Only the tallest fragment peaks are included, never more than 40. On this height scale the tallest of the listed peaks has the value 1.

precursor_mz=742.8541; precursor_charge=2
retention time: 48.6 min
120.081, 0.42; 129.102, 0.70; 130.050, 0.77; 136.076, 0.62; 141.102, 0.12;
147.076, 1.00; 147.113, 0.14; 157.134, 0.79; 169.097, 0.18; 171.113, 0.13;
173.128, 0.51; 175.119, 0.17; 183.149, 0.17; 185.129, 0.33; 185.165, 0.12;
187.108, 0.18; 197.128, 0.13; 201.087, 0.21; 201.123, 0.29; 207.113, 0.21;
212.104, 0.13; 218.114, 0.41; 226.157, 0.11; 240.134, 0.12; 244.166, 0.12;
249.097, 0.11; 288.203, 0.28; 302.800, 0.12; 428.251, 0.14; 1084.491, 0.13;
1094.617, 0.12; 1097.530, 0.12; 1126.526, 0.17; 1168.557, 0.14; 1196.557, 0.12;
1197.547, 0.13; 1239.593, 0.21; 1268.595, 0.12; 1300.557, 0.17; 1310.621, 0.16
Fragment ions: 147.076 (y1 +Q), 218.114 (y2 +A), 1084.491 (y9), 185.129 (b2 +AI), 1196.557 (b10), 130.050 (y1-NH3), 201.087 (y2-NH3), 157.134 (a2), 1168.557 (a10), 120.081 (F immonium), 136.076 (Y immonium)
First choice: AITDYEREFAAAQ (0.65); alternatively something else (0.35)

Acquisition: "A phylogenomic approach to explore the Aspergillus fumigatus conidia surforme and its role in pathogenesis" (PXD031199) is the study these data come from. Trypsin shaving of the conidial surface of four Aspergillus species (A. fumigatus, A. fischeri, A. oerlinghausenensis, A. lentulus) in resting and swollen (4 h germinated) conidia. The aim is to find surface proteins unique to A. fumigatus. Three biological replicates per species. The sample: material: conidial surface peptides (trypsin shaving); medium: potato dextrose agar. Proteolysis was carried out with trypsin. MS/MS acquired on Q Exactive HF.